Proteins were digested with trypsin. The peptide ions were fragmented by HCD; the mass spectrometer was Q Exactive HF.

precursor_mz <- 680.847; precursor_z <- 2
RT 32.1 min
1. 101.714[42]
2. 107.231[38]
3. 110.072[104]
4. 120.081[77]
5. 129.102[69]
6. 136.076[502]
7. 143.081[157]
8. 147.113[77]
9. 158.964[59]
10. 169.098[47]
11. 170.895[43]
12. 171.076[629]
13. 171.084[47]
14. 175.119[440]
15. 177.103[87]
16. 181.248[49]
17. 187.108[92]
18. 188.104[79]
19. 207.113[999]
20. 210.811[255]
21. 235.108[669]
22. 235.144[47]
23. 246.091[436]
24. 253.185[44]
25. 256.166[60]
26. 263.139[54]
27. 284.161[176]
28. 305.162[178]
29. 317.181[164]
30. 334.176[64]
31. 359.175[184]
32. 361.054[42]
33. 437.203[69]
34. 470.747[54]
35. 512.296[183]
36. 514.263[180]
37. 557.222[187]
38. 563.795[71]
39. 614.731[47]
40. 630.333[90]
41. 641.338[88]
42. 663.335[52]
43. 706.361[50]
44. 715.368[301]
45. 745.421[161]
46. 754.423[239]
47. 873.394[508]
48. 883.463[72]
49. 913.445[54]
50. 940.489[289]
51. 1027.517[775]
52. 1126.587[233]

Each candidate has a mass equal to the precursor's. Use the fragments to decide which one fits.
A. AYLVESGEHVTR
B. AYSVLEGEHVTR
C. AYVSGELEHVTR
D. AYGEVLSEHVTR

Best fit: C
The matched b and y ions number 7 for A, 9 for B, 13 for C and 6 for D.

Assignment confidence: 0.99
Assigned peaks:
175.119 → y1
512.296 → y4
641.338 → y5
754.423 → y6
883.463 → y7
940.489 → y8
470.747 → y8++
1027.517 → y9
514.263 → y9++
1126.587 → y10
563.795 → y10++
235.108 → b2
334.176 → b3
207.113 → a2
169.098 → internal VS-H2O
187.108 → internal VS
235.144 → internal YV-CO
263.139 → internal YV
110.072 → immonium H
136.076 → immonium Y